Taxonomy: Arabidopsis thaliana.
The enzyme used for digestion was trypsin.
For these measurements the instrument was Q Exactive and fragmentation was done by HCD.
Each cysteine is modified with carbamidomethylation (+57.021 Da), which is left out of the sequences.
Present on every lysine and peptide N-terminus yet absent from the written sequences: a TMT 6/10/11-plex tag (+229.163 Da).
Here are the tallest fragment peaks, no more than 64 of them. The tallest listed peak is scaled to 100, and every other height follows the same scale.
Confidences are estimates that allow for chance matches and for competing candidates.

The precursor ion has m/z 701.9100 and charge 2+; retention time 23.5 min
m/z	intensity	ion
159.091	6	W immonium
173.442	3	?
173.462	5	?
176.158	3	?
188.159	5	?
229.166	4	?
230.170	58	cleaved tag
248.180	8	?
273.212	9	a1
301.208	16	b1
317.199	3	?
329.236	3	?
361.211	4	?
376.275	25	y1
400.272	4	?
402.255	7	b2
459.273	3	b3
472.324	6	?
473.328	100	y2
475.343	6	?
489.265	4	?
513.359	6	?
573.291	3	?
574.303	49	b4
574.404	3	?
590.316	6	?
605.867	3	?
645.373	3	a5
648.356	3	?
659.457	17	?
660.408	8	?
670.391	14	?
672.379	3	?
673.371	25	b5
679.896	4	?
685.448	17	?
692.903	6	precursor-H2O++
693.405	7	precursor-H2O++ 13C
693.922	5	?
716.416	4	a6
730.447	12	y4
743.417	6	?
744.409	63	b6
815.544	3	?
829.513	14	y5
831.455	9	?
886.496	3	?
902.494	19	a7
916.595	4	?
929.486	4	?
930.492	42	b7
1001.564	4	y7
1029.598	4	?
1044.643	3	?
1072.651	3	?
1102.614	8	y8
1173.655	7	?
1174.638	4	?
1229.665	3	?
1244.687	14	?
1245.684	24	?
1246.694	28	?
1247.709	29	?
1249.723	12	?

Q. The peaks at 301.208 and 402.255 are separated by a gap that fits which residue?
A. The two peaks differ by 101.047; this matches threonine (T), residue mass 101.048.

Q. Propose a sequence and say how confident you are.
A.
1) ATGDVAWPK, probability 99%

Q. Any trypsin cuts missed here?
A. Count: 0.